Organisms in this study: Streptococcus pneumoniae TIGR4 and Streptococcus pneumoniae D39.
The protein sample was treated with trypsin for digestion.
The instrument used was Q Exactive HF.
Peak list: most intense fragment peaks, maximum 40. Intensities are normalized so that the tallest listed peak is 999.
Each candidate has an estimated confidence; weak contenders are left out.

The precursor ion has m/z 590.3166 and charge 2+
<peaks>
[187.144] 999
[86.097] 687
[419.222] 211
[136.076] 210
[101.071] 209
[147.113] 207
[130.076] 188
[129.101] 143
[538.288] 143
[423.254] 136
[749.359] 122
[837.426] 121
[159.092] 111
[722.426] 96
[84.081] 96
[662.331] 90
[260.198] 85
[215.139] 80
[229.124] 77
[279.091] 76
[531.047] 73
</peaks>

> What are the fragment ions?
84.081: imm K-NH3
86.097: imm L/I
101.071: imm Q
129.101: y1-H2O
136.076: imm Y
147.113: y1
187.144: a2
215.139: b2
260.198: y2
419.222: y7++
538.288: y4

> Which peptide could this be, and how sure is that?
{"TLQDAIDYLK": "99%"}